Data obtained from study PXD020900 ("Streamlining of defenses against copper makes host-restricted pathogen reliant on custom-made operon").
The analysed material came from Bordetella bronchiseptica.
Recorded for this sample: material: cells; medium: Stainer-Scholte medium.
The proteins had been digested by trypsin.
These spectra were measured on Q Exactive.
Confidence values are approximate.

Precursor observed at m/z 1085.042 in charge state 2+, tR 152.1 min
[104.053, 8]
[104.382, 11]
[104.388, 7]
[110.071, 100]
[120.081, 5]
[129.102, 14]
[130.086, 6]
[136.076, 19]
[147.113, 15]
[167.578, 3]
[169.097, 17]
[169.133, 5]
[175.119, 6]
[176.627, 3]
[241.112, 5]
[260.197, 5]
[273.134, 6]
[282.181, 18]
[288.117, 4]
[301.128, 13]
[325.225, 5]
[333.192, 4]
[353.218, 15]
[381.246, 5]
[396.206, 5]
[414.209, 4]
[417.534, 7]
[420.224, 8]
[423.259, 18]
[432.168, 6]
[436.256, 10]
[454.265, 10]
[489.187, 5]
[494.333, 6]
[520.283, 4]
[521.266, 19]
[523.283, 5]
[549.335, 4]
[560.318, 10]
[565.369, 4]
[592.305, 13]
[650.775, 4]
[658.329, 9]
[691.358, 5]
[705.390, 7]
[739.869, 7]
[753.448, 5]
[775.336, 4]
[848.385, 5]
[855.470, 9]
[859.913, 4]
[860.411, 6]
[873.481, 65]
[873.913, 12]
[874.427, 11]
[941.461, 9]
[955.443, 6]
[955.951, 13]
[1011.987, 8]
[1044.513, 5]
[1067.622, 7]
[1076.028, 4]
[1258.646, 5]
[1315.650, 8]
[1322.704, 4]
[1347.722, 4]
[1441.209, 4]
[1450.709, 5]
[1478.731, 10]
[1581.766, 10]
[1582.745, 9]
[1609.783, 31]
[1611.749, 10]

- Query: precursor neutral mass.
  Take the m/z, subtract 1.00728, multiply what remains by 2, and you get 2168.069 Da.

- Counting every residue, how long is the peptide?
  Number of residues: 18.

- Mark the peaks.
  y1 +K (147.113), y2 +L (260.197), y3 +Y (423.259), y4 +H (560.318), y5 +M (691.358), b3 +TGE (288.117), b7 (848.385), b9 +PV (1044.513), b11 +TI (1258.646), b12 +G (1315.650), b12^2+ (658.329), b13 +Y (1478.731), b13^2+ (739.869), b14 +M (1609.783), b15^2+ +H (873.913), b16^2+ +Y (955.443), b17^2+ +L (1011.987), y1-H2O (129.102), y1-NH3 (130.086), a14 (1581.766), precursor-H2O^2+ (1076.028), int. HY-CO (273.134), int. HY (301.128), int. HYL (414.209), int. YMH (432.168), int. GYMH (489.187), imm(M) (104.053), imm(H) (110.071), imm(F) (120.081), imm(Y) (136.076), b16^2+ 13C (955.951)

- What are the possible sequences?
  {"TGEQFERPVTIGYMHYLK": "99%"}